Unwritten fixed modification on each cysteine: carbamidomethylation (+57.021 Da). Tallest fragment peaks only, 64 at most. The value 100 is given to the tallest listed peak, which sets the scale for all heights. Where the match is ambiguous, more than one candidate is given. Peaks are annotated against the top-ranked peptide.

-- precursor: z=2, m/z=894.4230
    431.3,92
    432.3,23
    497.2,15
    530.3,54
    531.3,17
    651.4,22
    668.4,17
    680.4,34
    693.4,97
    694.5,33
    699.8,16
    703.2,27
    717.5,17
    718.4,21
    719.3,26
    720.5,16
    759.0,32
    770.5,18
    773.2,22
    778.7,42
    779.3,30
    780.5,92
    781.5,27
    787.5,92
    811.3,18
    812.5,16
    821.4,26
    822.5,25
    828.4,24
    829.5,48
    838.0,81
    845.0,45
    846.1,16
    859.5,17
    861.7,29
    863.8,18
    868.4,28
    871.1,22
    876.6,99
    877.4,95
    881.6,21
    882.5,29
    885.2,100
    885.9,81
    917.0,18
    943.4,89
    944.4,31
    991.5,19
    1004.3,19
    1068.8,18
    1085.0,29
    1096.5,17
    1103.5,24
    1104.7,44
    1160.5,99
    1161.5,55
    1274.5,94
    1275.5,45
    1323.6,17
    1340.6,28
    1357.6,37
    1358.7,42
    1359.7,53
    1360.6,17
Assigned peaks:
prec-18^2	885.2
y10	1160.5
y6	693.4
y11	1274.5
y7	780.5
y4	431.3
y14^2	787.5
y8	943.4
y15^2	838.0
y10 isotope	1161.5
y5	530.3
y11 isotope	1275.5
b12	1357.6
y6 isotope	694.5
y13^2	759.0
y8 isotope	944.4
b12-17	1340.6
y7 isotope	781.5
y9	1103.5
y4 isotope	432.3
b9-17	991.5
y5 isotope	531.3
b7-17	668.4
b5-17	497.2
Matches:
#1 ITGNQNGCYSYVGNIK (0.99)
PTMs: only the fixed ones; Chemical formula: C76H118N22O26S; Matched intensity: 51%; Bonds covered: 11 of 15; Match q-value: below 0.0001; Observed mass: 1786.831 Da; Residues whose order the peaks leave open: N4-Q5, G13-K16

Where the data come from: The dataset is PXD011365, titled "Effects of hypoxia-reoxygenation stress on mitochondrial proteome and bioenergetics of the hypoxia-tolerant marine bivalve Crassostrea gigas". Origin (species): Magallana gigas. Conditions of this sample: material: gill mitochondria; extract: phosphoprotein-enriched mitochondrial proteins. The protein sample was treated with trypsin for digestion. Expect fragment mass errors of up to 0.5 m/z.